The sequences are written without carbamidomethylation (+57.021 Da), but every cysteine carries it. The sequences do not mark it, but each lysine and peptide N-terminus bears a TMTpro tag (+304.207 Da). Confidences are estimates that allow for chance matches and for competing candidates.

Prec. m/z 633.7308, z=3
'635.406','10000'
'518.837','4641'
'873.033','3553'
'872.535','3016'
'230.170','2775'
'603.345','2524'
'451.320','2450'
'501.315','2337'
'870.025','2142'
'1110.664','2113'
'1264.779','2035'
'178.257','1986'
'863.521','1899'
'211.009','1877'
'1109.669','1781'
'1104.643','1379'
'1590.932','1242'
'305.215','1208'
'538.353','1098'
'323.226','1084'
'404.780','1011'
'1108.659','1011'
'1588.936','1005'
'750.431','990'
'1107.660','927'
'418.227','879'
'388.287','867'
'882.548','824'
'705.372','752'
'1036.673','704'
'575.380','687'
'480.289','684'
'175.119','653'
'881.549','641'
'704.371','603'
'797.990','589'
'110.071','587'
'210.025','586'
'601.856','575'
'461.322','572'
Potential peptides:
1. KALDLDPSK | very high
Modifications: only the fixed ones
Formula: C67[13C]21H150N14[15N]6O24
Theoretical neutral mass: 1898.1658 Da
Error: +2.5 ppm
Backbone bonds with an ion: 7 of 8
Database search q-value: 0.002
Source protein: 3-ketoacyl-CoA thiolase, mitochondrial (Acaa2, Q8BWT1)
Residues the ladder does not order: K1-A2
Assigned peaks:
  305.215 intact tag
  404.780 b2++
  451.320 y1
  461.322 b3++
  518.837 b4++
  538.353 y2
  575.380 b5++
  635.406 y3
  750.431 y4
  863.521 y5
  1036.673 b4
  1264.779 b6

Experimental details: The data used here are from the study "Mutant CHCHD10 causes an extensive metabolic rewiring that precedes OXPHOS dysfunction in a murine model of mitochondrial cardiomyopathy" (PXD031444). Source species: Mus musculus. Peptides were generated by digestion with trypsin. Instrument: Orbitrap Fusion Lumos, HCD.